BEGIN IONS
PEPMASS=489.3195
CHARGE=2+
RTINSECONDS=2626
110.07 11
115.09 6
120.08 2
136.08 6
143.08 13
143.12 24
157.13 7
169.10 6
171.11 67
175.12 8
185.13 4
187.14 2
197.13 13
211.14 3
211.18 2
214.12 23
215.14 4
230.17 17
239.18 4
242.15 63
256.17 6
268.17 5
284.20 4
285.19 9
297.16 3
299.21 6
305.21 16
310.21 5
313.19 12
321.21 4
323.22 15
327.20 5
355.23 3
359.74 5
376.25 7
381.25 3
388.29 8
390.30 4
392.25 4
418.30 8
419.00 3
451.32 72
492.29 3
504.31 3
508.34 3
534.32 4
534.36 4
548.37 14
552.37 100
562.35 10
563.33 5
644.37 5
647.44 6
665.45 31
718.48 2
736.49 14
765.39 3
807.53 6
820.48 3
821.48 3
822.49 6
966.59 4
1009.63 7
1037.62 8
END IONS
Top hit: VAAALTK[+304.2071]
Assignment confidence: 0.95
Runners-up: -
Mods: a TMTpro tag on K7
Monoisotopic mass: 976.6242 Da
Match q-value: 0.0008
Precursor neutral mass: 976.624 Da
Ion assignments:
451.32,y1
552.37,y2
665.45,y3
736.49,y4
807.53,y5
171.11,b2
242.15,b3
313.19,b4
534.36,y2-H2O
647.44,y3-H2O
718.48,y4-H2O
359.74,y4-H2O²⁺
143.12,a2
285.19,a4
115.09,int AA-CO
143.08,int AA
157.13,int AL-CO
185.13,int AL
187.14,int LT-CO
197.13,int LT-H2O
214.12,int AAA
215.14,int LT
256.17,int AAL
327.20,int AAAL
305.21,intact tag

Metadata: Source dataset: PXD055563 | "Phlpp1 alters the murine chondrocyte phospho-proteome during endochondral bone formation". Source organism: Mus musculus. Sample conditions: material: chondrocytes; extract: total protein (unenriched); fraction: 04. Proteolysis: trypsin. The instrument in this experiment was Orbitrap Fusion Lumos.